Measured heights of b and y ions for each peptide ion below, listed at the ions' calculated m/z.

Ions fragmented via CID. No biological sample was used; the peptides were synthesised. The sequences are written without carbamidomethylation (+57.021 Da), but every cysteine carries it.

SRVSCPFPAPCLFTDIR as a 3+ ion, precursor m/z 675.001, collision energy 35
288.20 21 y2+
344.17 14 b6++
403.23 28 y3+
417.70 61 b7++
430.24 3 b4+
466.23 23 b8++
501.74 58 b9++
504.28 7 y4+
511.26 100 y8++
550.27 5 b10++
590.27 24 b5+
595.31 64 y10++
630.29 7 b11++
651.35 14 y5+
668.84 1 y11++
687.32 11 b6+
717.37 11 y12++
760.36 12 b13++
764.43 8 y6+
797.38 3 y13++
810.89 6 b14++
834.39 58 b7+
840.90 3 y14++
868.40 28 b15++
924.46 8 y7+
1002.48 64 b9+
1021.51 76 y8+
1092.55 5 y9+
1189.60 58 y10+

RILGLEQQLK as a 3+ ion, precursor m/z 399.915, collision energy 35
130.60 10 y2++
147.11 16 y1+
258.66 13 y4++
260.20 15 y2+
270.19 4 b2+
277.19 30 b5++
323.18 26 y5++
341.72 59 b6++
379.72 14 y6++
383.28 16 b3+
388.26 34 y3+
405.75 7 b7++
408.23 3 y7++
440.30 100 b4+
464.78 1 y8++
469.77 32 b8++
516.31 77 y4+
521.32 2 y9++
526.32 45 b9++
553.38 66 b5+
645.36 52 y5+
682.42 9 b6+
938.54 2 b8+

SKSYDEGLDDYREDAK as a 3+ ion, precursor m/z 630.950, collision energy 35
216.13 5 b2+
218.15 4 y2+
303.17 2 b3+
333.18 1 y3+
391.20 15 y6++
448.71 3 y7++
466.23 2 b4+
498.22 1 b9++
506.22 1 y8++
555.73 2 b10++
562.76 1 y9++
581.26 7 b5+
591.28 6 y10++
618.32 4 y5+
655.80 15 y11++
713.31 8 y12++
767.32 1 b7+
779.84 1 b13++
781.38 4 y6+
794.84 19 y13++
837.35 28 b14++
838.36 100 y14++
872.87 4 b15++
896.41 3 y7+
995.43 2 b9+
1011.44 2 y8+
1110.46 7 b10+

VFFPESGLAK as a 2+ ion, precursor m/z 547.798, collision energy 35
247.14 49 b2+
351.20 4 y7++
394.21 32 b3+
424.73 77 y8++
475.29 2 y5+
498.26 3 y9++
604.33 2 y6+
701.38 100 y7+
848.45 88 y8+
948.48 1 b9+
995.52 3 y9+

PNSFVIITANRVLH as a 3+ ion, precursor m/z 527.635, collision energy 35
156.08 16 y1+
184.62 3 y3++
212.10 23 b2+
269.16 10 y2+
299.14 8 b3+
319.69 1 y5++
355.21 4 y6++
368.23 4 y3+
405.73 16 y7++
446.20 6 b4+
462.27 30 y8++
518.82 27 y9++
545.27 12 b5+
568.35 42 y10++
607.34 40 b11++
638.37 18 y5+
641.89 23 y11++
656.87 39 b12++
658.36 24 b6+
685.40 97 y12++
709.41 20 y6+
713.41 16 b13++
742.42 100 y13++
771.44 7 b7+
810.46 34 y7+
923.54 11 y8+
1036.63 3 y9+
1312.74 2 b12+

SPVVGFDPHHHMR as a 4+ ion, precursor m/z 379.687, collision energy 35
185.09 3 b2+
222.11 4 y3++
272.13 100 y6+++
284.16 4 b3+
290.64 3 y4++
306.16 1 y2+
310.48 2 y7+++
358.51 21 b10+++
359.17 9 y5++
407.70 29 y6++
411.53 10 y10+++
440.25 3 b5+
444.55 6 y11+++
465.21 7 y7++
476.90 2 y12+++
538.75 3 y8++
567.26 21 y9++
580.28 1 y4+
587.32 2 b6+
616.79 2 y10++
702.35 14 b7+

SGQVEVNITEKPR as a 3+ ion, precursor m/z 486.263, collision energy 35
145.06 2 b2+
273.12 9 b3+
315.68 1 y5++
372.19 9 b4+
400.27 1 y3+
429.25 6 y7++
478.78 14 y8++
501.23 2 b5+
543.30 61 y9++
593.31 100 b11++
656.86 7 y11++
685.38 4 y12++

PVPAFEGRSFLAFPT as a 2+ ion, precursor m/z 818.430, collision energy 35
364.19 17 y3+
365.22 2 b4+
435.22 3 y4+
469.76 5 y8++
471.25 3 b9++
512.29 2 b5+
544.78 2 b10++
548.31 4 y5+
562.79 2 y10++
601.32 10 b11++
636.32 3 y11++
636.84 46 b12++
641.33 5 b6+
671.84 6 y12++
695.38 4 y6+
698.35 7 b7+
710.37 55 b13++
720.37 44 y13++
758.90 50 b14++
769.90 5 y14++
782.41 4 y7+
854.45 4 b8+
938.51 2 y8+
941.48 4 b9+
995.53 7 y9+
1088.55 8 b10+
1124.57 4 y10+
1201.64 21 b11+
1271.64 4 y11+
1272.67 58 b12+
1419.74 100 b13+
1439.73 12 y13+

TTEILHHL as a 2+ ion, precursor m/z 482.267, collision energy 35
203.10 20 b2+
260.16 1 y4++
269.16 30 y2+
332.15 18 b3+
381.22 30 y6++
406.22 33 y3+
416.72 100 b7++
431.74 20 y7++
445.23 18 b4+
519.30 47 y4+
558.31 5 b5+
632.39 43 y5+
695.37 13 b6+
761.43 73 y6+
832.43 11 b7+
862.48 3 y7+

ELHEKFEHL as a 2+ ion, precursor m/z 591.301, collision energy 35
269.16 8 y2+
380.19 16 b3+
470.24 100 y7++
509.24 16 b4+
525.75 76 b8++
526.78 56 y8++
545.27 20 y4+
637.33 8 b5+
673.37 16 y5+
802.41 20 y6+
913.44 12 b7+

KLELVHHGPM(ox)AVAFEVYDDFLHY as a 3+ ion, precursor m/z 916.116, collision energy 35
319.14 16 y2+
371.23 3 b3+
432.22 8 y3+
457.76 2 b8++
484.31 5 b4+
486.71 5 y7++
536.24 3 y8++
579.29 27 y4+
583.38 23 b5+
600.76 6 y9++
615.33 27 b11++
664.86 71 b12++
674.30 5 y10++
694.32 23 y5+
700.38 82 b13++
709.82 5 y11++
720.44 29 b6+
759.35 31 y12++
773.91 58 b14++
794.87 10 y13++
809.35 31 y6+
838.43 86 b15++
857.50 42 b7+
868.39 8 y14++
887.97 84 b16++
945.42 8 y16++
969.50 40 b17++
972.41 84 y7+
1011.57 2 b9+
1013.95 32 y17++
1027.01 34 b18++
1071.48 98 y8+
1082.48 34 y18++
1084.53 52 b19++
1132.02 16 y19++
1158.61 42 b10+
1188.56 19 y20++
1200.52 48 y9+
1214.60 100 b21++
1229.65 3 b11+
1253.08 29 y21++
1283.13 3 b22++
1309.62 31 y22++
1328.71 5 b12+
1347.59 48 y10+
1399.75 5 b13+
1418.63 45 y11+
1517.69 6 y12+
1588.73 8 y13+